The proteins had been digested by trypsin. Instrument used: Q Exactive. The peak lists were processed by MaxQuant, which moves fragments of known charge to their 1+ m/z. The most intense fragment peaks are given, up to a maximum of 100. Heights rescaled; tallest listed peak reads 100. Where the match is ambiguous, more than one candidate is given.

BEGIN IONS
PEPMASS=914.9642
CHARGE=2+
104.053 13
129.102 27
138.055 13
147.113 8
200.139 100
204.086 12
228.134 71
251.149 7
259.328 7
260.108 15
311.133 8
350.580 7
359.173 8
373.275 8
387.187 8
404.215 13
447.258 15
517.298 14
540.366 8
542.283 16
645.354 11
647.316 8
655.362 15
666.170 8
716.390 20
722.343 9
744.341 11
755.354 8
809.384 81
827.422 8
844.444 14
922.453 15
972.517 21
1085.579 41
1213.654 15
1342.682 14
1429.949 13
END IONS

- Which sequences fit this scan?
  1. NIMQEQIQQAQLQEK	99%

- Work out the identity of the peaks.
  y1 = 147.11 | y3 = 404.22 | y4 = 517.30 | y5 = 645.35 | y6 = 716.39 | y7 = 844.44 | y8 = 972.52 | y9 = 1085.58 | y10 = 1213.65 | y11 = 1342.68 | b2 = 228.13 | b3 = 359.17 | b6 = 744.34 | y1-H2O = 129.10 | y3-NH3 = 387.19 | y7-NH3 = 827.42 | a2 = 200.14 | MQ internal = 260.11 | immonium M = 104.05

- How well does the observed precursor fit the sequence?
  From the calculated m/z, 914.9647, an error of -0.6 ppm follows.

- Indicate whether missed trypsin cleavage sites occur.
  There are none.

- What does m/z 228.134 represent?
  m/z 228.134 = b2; the first 2 residues (NI), charge 1+.

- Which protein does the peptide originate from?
  Uncharacterized protein (Tb10.61.0940, Q387W9), residues 29 to 43.